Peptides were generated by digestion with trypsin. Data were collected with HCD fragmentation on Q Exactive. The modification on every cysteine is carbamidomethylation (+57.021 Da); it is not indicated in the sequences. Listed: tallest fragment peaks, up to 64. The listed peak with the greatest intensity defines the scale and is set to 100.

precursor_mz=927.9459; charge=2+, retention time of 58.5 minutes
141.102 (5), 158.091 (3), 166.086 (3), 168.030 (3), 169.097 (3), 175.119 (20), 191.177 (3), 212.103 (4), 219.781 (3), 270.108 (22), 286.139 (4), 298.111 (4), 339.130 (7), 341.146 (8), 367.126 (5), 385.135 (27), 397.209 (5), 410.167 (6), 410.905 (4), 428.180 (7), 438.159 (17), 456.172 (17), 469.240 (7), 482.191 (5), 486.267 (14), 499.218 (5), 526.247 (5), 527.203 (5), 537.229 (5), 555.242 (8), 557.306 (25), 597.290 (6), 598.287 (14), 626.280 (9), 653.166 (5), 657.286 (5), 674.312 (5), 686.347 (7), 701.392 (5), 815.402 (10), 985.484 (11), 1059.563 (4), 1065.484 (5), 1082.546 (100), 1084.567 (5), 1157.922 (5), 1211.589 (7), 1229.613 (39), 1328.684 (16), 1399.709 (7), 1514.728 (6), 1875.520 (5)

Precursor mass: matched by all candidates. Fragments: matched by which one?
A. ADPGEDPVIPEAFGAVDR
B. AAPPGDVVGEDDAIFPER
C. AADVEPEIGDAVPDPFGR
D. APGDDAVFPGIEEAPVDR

APGDDAVFPGIEEAPVDR, candidate D.

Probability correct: 0.99
Peaks accounted for: a2 = 141.102; y1-NH3 = 158.091; b2 = 169.097; y1 = 175.119; internal-PGD = 270.108; internal-DAV = 286.139; b4 = 341.146; internal-PGDD = 385.135; internal-PGIE = 397.209; a5 = 428.180; b5-H2O = 438.159; b5 = 456.172; y4-NH3 = 469.240; y4 = 486.267; a6 = 499.218; internal-PGIEE = 526.247; b6 = 527.203; internal-PGDDAV = 555.242; y5 = 557.306; internal-PGIEEA = 597.290; a7 = 598.287; b7 = 626.280; y6 = 686.347; y7 = 815.402; y9 = 985.484; y10 = 1082.546; y11-H2O = 1211.589; y11 = 1229.613; y12 = 1328.684; y13 = 1399.709; y14 = 1514.728